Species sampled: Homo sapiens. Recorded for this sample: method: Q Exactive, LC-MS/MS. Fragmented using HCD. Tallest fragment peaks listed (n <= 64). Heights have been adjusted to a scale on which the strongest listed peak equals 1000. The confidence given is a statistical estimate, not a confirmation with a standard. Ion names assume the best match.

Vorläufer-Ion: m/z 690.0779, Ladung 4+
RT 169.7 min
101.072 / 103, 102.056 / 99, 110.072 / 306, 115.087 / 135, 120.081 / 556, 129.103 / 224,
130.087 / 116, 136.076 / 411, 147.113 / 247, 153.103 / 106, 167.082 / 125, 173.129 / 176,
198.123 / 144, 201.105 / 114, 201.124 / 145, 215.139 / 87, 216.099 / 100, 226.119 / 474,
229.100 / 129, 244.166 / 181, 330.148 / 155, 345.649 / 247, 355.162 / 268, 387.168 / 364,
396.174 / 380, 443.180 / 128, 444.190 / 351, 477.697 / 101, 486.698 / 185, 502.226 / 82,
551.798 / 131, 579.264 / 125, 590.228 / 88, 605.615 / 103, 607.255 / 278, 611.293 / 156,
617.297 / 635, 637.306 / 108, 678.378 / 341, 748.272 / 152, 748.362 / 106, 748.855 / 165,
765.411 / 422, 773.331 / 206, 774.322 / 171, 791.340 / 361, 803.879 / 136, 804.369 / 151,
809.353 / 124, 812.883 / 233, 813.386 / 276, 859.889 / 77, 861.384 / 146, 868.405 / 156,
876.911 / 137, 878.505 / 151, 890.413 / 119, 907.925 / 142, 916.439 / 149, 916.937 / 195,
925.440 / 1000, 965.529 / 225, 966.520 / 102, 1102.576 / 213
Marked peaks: 101.07 -> Q immonium, 102.06 -> E immonium, 110.07 -> H immonium, 120.08 -> F immonium, 129.10 -> y1-H2O, 130.09 -> y1-NH3, 136.08 -> Y immonium, 147.11 -> y1, 173.13 -> int. TV-CO, 198.12 -> int. PQ-CO, 201.11 -> a2, 201.12 -> int. TV, 216.10 -> int. TN, 226.12 -> int. PQ, 229.10 -> b2, 330.15 -> b3, 355.16 -> int. PQE, 444.19 -> b4, 502.23 -> int. PQEF, 551.80 -> y9^2, 579.26 -> a5, 590.23 -> b5-NH3, 607.26 -> b5, 617.30 -> y15^3, 678.38 -> y5, 748.36 -> y12^2, 765.41 -> y6, 791.34 -> b7-H2O, 803.88 -> y13-H2O^2, 804.37 -> y13-NH3^2, 809.35 -> b7, 812.88 -> y13^2, 813.39 -> y13^2 13C, 868.41 -> y14-NH3^2, 876.91 -> y14^2, 878.51 -> y7, 890.41 -> b8-H2O, 916.44 -> y15-H2O^2, 916.94 -> y15-NH3^2, 925.44 -> y15^2, 965.53 -> y8, 1102.58 -> y9
Sequence: PMTNYTTVPQEFMDHSISPFMRK (almost certain)
Theoretical neutral mass: 2756.2761 Da
Matched intensity: 74%
Backbone bonds with an ion: 15 of 22
From protein: Sulfotransferase 1A1 (SULT1A1, P50225)
Protein positions: 236-258
Species: Homo sapiens
Observed mass: 2756.282 Da
Order not fixed by the main ion series: P1-M2, F12-D14, P19-R22